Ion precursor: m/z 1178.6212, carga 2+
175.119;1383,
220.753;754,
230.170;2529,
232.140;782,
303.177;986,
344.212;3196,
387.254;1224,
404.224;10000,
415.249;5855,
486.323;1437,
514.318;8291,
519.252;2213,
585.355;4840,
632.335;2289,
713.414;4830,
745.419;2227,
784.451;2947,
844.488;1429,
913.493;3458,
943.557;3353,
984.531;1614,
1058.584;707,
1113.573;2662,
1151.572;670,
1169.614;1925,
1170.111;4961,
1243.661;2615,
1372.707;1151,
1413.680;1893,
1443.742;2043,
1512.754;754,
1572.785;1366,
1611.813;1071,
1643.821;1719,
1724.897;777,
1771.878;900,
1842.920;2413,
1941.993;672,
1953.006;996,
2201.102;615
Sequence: (+229.16)-NAVAQAEAEGQDVVILDTAGR - high
Mods: a TMT 6/10/11-plex tag on the N-terminus; Molecular formula: C96[13C]4H167N28[15N]O36; Theoretical neutral mass: 2355.2233 Da; Mass error: +1.9 ppm; Explained intensity: 98%; Backbone bonds with an ion: 19 of 20; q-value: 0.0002; Protein: Signal recognition particle protein (ffh, A0A6P1ZKA0); Position in protein: 174-194; Measured neutral mass: 2355.228 Da; Order not shown by the fragments: G10-Q11
Interpreted peaks: 404.224 y4 | 514.318 b3 | 415.249 b2 | 1170.111 precursor-NH3(2+) | 585.355 b4 | 713.414 b5 | 913.493 b7 | 943.557 y9 | 344.212 b1 | 784.451 b6 | 1113.573 b9 | 1243.661 y12 | 230.170 intact tag | 1842.920 y18 | 632.335 y6 | 745.419 y7 | 519.252 y5 | 1443.742 y14 | 1169.614 precursor-H2O(2+) | 1413.680 b12 | 1643.821 y16 | 984.531 b8 | 486.323 a3 | 844.488 y8 | 175.119 y1 | 1572.785 y15 | 387.254 a2 | 1372.707 y13 | 1611.813 b14 | 1953.006 b17 | 303.177 y3 | 1771.878 y17 | 232.140 y2 | 1724.897 b15 | 1512.754 b13 | 1058.584 y10 | 1941.993 y19

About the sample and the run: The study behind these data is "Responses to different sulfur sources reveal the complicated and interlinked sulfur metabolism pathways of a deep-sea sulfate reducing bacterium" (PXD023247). Species sampled: Oceanidesulfovibrio marinus. Sample details: run type: fraction series; strain: CS1; material: cells. The protease used was trypsin. Spectra were acquired by HCD fragmentation; the instrument was Q Exactive Plus.